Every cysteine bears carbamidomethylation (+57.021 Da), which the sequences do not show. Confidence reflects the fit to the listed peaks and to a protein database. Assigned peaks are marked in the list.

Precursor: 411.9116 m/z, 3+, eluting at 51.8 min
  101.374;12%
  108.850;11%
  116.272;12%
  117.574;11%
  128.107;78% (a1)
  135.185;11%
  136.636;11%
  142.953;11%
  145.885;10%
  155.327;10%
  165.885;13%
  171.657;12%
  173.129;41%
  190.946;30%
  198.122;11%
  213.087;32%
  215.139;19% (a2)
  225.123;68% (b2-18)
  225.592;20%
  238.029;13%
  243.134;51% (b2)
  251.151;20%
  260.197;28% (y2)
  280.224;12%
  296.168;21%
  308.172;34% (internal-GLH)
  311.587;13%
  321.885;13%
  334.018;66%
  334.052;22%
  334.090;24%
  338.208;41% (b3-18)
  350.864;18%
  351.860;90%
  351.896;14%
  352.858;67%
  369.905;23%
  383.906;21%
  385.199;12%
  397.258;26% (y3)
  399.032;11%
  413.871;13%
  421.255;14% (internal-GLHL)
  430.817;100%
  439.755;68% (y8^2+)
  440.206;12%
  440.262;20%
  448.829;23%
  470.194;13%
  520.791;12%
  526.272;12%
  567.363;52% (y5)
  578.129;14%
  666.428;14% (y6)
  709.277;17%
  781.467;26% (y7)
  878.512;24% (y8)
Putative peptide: (+42.01)-ISIPDVGLHLK
Match probability: 0.99
Mods: acetylation on the N-terminus; Calculated monoisotopic mass: 1232.7129 Da; Precursor error: +0.1 ppm; Intensity explained: 36%; From protein: Neuroblast differentiation-associated protein AHNAK (AHNAK, Q09666); Protein positions: 1451-1461; Order not shown by the fragments: I1-S2, G7-L8, L10-K11

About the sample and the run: Organism: Homo sapiens. The proteins underwent trypsin digestion. Which fragmentation method? HCD.